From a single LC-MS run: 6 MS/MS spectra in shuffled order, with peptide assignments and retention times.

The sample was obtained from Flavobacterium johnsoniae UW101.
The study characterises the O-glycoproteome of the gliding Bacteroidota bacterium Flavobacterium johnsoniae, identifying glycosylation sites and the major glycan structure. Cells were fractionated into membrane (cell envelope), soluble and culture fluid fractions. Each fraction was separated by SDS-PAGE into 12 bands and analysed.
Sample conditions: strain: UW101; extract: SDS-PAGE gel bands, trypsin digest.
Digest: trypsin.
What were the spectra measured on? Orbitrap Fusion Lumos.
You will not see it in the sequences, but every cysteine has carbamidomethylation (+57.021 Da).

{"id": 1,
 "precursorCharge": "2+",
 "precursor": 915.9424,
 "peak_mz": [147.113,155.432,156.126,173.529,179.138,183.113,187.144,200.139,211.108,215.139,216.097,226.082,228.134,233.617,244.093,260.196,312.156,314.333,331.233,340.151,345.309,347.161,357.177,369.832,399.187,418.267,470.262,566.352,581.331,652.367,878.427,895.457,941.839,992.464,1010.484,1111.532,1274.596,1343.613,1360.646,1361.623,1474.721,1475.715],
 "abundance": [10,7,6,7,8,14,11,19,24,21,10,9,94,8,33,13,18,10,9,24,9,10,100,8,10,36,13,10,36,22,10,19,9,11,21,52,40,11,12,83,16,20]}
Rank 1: LNELSYTN[Deamidated]NEAYSAIK (prob. 0.98)
Annotation: 147.11 y1, 260.20 y2, 331.23 y3, 418.27 y4, 581.33 y5, 652.37 y6, 895.46 y8, 1010.48 y9, 1111.53 y10, 1274.60 y11, 1361.62 y12, 1474.72 y13, 228.13 b2, 357.18 b3, 470.26 b4, 878.43 y8-17, 992.46 y9-18, 1343.61 y12-18, 211.11 b2-17, 340.15 b3-17, 200.14 a2, 216.10 int(NE-28), 226.08 int(NE-18), 244.09 int(NE), 1475.72 y13 13C
Recorded at 34.2 min

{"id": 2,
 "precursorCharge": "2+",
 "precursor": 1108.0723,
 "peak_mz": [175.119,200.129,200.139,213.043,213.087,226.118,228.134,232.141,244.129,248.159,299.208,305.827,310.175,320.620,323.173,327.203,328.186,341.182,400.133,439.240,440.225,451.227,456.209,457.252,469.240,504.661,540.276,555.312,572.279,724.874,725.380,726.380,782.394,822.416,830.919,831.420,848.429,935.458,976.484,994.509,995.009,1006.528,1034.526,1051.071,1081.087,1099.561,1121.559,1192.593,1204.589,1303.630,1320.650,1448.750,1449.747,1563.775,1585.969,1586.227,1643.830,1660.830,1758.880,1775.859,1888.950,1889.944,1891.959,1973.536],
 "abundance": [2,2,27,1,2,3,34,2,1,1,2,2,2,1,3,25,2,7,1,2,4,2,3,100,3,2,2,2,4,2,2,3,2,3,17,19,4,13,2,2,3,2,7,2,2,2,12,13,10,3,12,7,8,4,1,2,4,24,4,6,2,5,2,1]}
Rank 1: NIVIDPN[Deamidated]KQASVSYLDPQGR (prob. 0.99)
Annotation: 175.12 y1, 232.14 y2, 457.25 y4, 572.28 y5, 848.43 y7, 935.46 y8, 1034.53 y9, 1121.56 y10, 1192.59 y11, 1320.65 y12, 1448.75 y13, 724.87 y13^2+, 1563.78 y14, 782.39 y14^2+, 1660.83 y15, 830.92 y15^2+, 1775.86 y16, 1888.95 y17, 994.51 y18^2+, 228.13 b2, 327.20 b3, 555.31 b5, 1758.88 b16, 439.24 y4-18, 440.23 y4-17, 1303.63 y12-17, 310.18 b3-17, 1006.53 b9-17, 200.14 a2, 299.21 a3, 1099.56 prec-17^2+, 213.09 int(DP), 226.12 int(PQ), 244.13 int(N[Deamidated]K), 328.19 int(VID), 341.18 int(PN[Deamidated]K), 456.21 int(DPN[Deamidated]K), 469.24 int(PN[Deamidated]KQ), 540.28 int(PN[Deamidated]KQA), 725.38 y13^2+ 13C, 831.42 y15^2+ 13C, 995.01 y18^2+ 13C, 1449.75 y13 13C
Recorded at 34.6 min

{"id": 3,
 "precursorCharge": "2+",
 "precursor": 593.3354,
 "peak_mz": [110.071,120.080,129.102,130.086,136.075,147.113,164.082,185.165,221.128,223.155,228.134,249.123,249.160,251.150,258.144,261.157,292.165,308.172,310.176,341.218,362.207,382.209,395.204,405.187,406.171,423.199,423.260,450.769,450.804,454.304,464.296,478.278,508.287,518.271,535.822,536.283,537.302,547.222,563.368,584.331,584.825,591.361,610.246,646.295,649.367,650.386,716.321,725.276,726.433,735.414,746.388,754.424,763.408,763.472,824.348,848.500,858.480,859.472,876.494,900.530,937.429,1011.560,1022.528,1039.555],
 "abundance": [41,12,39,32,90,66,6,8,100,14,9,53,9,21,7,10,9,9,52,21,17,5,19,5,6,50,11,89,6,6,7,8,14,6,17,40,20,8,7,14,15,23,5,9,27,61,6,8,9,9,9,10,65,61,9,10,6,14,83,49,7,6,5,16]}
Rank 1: N[Deamidated]GIHIINLYK (prob. 0.99)
Annotation: 147.11 y1, 310.18 y2, 423.26 y3, 537.30 y4, 650.39 y5, 763.47 y6, 900.53 y7, 450.77 y7^2+, 535.82 y9^2+, 423.20 b4, 536.28 b5, 649.37 b6, 763.41 b7, 382.21 b7^2+, 876.49 b8, 1039.56 b9, 129.10 y1-18, 130.09 y1-17, 292.17 y2-18, 405.19 b4-18, 406.17 b4-17, 518.27 b5-18, 746.39 b7-17, 858.48 b8-18, 859.47 b8-17, 1022.53 b9-17, 258.14 a3, 395.20 a4, 508.29 a5, 735.41 a7, 848.50 a8, 1011.56 a9, 584.33 prec-18^2+, 584.83 prec-17^2+, 223.16 int(IH-28), 228.13 int(IN), 251.15 int(IH), 308.17 int(GIH), 341.22 int(IIN), 454.30 int(IINL), 478.28 int(HIIN), 110.07 immonium H, 136.08 immonium Y
Recorded at 35.9 min

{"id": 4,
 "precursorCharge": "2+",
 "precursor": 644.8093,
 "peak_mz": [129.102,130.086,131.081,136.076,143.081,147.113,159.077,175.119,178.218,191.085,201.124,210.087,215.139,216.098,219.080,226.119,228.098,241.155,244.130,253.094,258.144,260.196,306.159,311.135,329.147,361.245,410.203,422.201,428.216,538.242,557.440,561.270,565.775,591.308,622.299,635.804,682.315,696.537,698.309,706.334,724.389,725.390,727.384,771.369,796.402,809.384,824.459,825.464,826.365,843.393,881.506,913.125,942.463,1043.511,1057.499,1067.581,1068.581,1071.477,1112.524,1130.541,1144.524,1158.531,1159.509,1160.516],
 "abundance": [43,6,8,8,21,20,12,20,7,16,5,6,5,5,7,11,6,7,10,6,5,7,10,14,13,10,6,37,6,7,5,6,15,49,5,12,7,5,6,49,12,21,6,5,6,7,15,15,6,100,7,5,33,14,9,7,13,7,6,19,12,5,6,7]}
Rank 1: GTSTVHDWVMR (prob. 0.99)
Annotation: 175.12 y1, 306.16 y2, 591.31 y4, 706.33 y5, 843.39 y6, 422.20 y6^2+, 942.46 y7, 1043.51 y8, 1130.54 y9, 565.78 y9^2+, 159.08 b2, 698.31 b7, 826.37 y6-17, 1112.52 y9-18, 228.10 b3-18, 329.15 b4-18, 428.22 b5-18, 131.08 a2, 635.80 prec-18^2+, 201.12 int(TV), 253.09 int(HD), 538.24 int(VHDW)
Recorded at 25.9 min

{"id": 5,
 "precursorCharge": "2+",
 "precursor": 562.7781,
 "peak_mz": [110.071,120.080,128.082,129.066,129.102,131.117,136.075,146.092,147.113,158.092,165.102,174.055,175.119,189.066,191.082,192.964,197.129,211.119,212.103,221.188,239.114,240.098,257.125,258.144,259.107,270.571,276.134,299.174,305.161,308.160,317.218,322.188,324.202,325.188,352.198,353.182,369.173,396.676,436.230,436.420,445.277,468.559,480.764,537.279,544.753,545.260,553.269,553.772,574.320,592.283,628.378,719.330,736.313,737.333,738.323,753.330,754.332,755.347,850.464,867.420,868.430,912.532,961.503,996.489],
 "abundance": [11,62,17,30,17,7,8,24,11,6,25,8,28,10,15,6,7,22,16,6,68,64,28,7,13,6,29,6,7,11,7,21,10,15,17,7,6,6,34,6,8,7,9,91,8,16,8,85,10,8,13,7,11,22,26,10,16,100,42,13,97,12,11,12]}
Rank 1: QQIW[Dioxidation]TNFR (prob. 0.90)
Annotation: 175.12 y1, 322.19 y2, 436.23 y3, 537.28 y4, 755.35 y5, 868.43 y6, 996.49 y7, 257.13 b2, 158.09 y1-17, 305.16 y2-17, 737.33 y5-18, 738.32 y5-17, 369.17 y5-18^2+, 239.11 b2-18, 240.10 b2-17, 352.20 b3-18, 353.18 b3-17, 553.77 prec-18^2+, 120.08 immonium F
Recorded at 31.4 min

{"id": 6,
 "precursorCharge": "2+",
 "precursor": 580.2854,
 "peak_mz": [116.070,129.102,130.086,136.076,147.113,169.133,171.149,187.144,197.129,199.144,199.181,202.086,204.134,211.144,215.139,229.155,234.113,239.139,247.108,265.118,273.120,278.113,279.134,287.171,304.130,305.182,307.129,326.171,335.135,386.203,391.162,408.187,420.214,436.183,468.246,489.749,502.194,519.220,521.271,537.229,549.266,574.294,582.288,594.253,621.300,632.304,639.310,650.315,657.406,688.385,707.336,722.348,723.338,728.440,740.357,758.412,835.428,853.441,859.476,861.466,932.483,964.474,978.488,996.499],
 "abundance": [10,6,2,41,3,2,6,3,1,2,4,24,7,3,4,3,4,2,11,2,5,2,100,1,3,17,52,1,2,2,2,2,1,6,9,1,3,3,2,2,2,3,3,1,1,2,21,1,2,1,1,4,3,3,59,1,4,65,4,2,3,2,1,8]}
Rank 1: YE[Methyl]ITGNYTGK (prob. 0.90)
Annotation: 147.11 y1, 204.13 y2, 305.18 y3, 468.25 y4, 582.29 y5, 639.31 y6, 740.36 y7, 853.44 y8, 996.50 y9, 307.13 b2, 420.21 b3, 129.10 y1-18, 130.09 y1-17, 287.17 y3-18, 621.30 y6-18, 722.35 y7-18, 723.34 y7-17, 835.43 y8-18, 978.49 y9-18, 489.75 y9-18^2+, 279.13 a2, 187.14 int(IT-28), 197.13 int(IT-18), 215.14 int(IT), 247.11 int(YT-18), 265.12 int(YT), 273.12 int(TGN), 278.11 int(NY), 335.14 int(GNY), 386.20 int(ITGN), 436.18 int(TGNY), 136.08 immonium Y
Recorded at 26.0 min